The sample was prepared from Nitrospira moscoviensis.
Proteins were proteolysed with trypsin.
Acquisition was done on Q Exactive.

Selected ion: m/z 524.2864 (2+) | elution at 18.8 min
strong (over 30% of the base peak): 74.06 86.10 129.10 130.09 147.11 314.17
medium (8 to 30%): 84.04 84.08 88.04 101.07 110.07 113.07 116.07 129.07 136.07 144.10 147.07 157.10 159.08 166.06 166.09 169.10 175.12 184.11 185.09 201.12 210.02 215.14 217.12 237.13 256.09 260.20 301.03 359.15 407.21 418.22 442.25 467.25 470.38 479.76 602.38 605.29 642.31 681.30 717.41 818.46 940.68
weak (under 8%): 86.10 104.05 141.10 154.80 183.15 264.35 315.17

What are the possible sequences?
AGTTDTAAVIK
Confidence in the match: 99%
Next best: none found

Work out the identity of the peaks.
{"Imm-T": 74.06, "Imm-K-NH3": 84.08, "Imm-L/I": 86.10, "Imm-D": 88.04, "a2": 101.07, "b2": 129.07, "y1-H2O": 129.10, "y1-NH3": 130.09, "y1": 147.11, "y2": 260.20, "internal DTAA": 359.15, "y10-H2O++": 479.76, "y6": 602.38, "y7": 717.41, "y8": 818.46}

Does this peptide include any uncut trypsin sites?
Count: 0.

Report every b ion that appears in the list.
b2.

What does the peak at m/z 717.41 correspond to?
The signal at m/z 717.41 corresponds to y7, namely the last 7 residues (DTAAVIK), charge 1+.

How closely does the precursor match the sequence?
The error is -2.4 ppm relative to the theoretical m/z of 524.2877.